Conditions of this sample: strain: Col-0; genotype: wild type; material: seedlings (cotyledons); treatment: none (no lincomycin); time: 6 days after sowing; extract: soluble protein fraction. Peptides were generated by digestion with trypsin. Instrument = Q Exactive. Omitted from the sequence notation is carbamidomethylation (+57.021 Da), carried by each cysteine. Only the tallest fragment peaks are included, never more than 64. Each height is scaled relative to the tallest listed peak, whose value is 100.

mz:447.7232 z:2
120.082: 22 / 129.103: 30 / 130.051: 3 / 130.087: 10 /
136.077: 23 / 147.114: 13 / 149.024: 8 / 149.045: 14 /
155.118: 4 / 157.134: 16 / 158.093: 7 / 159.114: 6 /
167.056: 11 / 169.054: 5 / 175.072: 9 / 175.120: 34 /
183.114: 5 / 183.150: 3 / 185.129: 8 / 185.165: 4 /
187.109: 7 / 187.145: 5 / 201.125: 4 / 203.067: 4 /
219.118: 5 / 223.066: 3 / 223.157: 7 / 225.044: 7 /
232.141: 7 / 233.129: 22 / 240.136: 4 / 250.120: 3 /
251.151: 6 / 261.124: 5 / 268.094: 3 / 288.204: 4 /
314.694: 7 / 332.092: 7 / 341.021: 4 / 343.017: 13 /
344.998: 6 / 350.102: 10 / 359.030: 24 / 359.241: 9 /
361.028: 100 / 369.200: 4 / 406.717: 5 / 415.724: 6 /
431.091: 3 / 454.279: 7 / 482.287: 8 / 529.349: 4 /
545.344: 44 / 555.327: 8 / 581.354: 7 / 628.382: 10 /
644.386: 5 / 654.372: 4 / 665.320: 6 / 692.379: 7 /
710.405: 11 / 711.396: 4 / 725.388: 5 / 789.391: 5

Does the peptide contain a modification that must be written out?
Yes. What should be reported: oxidation on M3.

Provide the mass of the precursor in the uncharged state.
The expression (m/z − 1.00728) × 2 evaluates to 893.432 Da.

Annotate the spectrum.
545.344: y5, 175.120: y1, 628.382: y6-CH4SO, 350.102: b3, 359.241: y3, 175.072: a2, 332.092: b3-H2O, 692.379: y6, 158.093: y1-NH3, 415.724: p-CH4SO 2+, 203.067: b2, 288.204: y2

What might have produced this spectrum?
DSM[+15.9949]VSALR [99%]

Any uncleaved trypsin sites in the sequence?
None present.

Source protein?
Starch synthase 1, chloroplastic/amyloplastic (SS1, Q9FNF2), residues 596 to 603 (shared; other genes: 3).

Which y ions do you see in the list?
y1, y2, y3, y5 and y6.

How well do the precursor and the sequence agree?
By calculation the m/z is 447.7211, which means an error of +4.7 ppm.